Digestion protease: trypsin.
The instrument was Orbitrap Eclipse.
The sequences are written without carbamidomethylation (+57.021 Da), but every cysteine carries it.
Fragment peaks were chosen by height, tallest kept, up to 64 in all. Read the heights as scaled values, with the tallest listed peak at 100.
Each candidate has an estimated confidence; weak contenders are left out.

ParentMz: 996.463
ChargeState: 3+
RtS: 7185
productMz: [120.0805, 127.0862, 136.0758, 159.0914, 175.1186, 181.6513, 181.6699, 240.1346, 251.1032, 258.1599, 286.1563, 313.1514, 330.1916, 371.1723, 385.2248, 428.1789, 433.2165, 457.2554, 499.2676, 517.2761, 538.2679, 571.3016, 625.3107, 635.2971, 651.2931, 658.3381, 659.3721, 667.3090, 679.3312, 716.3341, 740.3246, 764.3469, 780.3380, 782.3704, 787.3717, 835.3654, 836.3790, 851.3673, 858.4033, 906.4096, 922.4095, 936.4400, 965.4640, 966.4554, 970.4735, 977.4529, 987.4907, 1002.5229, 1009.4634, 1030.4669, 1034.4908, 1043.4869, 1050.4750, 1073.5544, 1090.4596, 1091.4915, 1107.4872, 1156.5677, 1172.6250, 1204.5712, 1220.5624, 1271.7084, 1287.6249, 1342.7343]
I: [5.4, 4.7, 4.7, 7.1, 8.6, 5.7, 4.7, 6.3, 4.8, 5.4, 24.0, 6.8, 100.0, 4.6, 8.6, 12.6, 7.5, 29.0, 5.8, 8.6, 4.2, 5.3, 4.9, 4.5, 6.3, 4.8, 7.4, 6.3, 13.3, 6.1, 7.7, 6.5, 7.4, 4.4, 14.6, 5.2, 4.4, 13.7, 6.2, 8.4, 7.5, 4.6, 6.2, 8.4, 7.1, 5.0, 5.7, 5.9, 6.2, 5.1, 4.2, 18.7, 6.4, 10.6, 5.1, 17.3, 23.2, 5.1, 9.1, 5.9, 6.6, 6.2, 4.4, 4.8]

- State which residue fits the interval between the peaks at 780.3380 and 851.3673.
  Gap 71.0293: alanine (A), residue mass 71.0371.

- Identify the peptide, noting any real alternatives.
  VWVWSPTNPGASDPAAMIGQAAEAM(+15.99)GNSR
Match probability: 0.99
Not ruled out: none

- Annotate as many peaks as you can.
  imm(W) at 159.0914, y1+ at 175.1186, int. PAA at 240.1346, a2+ at 258.1599, b2+ at 286.1563, int. PTN at 313.1514, int. WSP at 371.1723, b3+ at 385.2248, int. PGASD at 428.1789, y4+ at 433.2165, int. PTNPGA at 538.2679, b4+ at 571.3016, y6+ at 651.2931, b5+ at 658.3381, y13-H2O++ at 667.3090, y7-CH4SO+ at 716.3341, y7+ at 780.3380, y16-NH3++ at 787.3717, y8+ at 851.3673, y9+ at 922.4095, b8+ at 970.4735, y21++ at 1009.4634, y11-CH4SO+ at 1043.4869, y10+ at 1050.4750, y11-NH3+ at 1090.4596, y11+ at 1107.4872, y12-CH4SO+ at 1156.5677, y12+ at 1220.5624

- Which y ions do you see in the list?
  y1, y4, y6, y7, y8, y9, y10, y11, y12 and y21.

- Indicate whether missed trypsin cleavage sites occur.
  There are none.

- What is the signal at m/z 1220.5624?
  Ion y12+ is the peak at m/z 1220.5624: the last 12 residues (IGQAAEAMGNSR), charge 1+.